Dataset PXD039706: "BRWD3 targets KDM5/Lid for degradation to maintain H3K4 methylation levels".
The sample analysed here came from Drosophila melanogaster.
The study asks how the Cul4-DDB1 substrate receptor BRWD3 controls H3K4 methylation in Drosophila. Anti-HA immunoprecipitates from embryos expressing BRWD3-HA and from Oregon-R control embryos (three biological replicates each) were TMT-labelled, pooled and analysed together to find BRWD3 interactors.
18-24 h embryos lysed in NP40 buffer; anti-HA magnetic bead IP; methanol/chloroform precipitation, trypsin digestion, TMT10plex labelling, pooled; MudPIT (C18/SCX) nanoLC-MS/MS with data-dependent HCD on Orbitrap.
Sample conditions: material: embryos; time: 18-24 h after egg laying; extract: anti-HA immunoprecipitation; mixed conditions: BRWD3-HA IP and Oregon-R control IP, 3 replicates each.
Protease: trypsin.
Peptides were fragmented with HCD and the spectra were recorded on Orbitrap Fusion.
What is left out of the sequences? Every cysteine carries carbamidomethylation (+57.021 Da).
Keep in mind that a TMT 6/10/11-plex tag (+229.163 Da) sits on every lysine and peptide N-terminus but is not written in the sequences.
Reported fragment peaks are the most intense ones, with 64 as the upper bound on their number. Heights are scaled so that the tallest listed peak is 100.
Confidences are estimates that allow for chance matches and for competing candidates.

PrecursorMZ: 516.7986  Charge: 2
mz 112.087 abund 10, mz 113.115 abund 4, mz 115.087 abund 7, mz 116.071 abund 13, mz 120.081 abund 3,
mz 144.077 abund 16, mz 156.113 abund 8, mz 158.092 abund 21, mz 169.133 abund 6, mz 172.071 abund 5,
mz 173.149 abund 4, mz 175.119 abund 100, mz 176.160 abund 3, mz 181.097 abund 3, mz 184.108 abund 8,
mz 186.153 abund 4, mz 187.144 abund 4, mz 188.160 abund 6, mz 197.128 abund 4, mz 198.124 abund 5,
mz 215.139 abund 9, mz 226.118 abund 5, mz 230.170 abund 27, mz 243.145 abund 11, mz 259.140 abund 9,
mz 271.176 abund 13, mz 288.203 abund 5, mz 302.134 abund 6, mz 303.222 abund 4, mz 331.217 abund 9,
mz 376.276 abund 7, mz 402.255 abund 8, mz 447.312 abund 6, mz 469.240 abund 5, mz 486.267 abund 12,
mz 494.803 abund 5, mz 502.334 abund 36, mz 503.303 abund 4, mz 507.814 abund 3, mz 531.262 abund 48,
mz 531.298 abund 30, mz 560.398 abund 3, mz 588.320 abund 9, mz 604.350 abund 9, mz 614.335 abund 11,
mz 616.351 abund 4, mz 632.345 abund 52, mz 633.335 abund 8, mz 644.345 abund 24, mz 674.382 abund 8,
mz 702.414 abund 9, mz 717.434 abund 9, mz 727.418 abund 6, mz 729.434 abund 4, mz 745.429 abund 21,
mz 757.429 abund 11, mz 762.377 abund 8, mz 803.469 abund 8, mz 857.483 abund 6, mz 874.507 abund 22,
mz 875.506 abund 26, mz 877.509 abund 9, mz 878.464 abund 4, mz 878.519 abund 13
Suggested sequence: EGDLLTR [tentative]; alternatively EGDIITR [tentative]
Fragment assignments for the first candidate: 112.087 is imm. R-NH3, 158.092 is y(1)-NH3, 175.119 is y(1), 230.170 is cleaved tag, 259.140 is y(2)-NH3, 331.217 is a(1), 502.334 is y(4), 531.262 is b(3), 616.351 is a(4), 644.345 is b(4), 674.382 is y(6), 729.434 is a(5), 757.429 is b(5)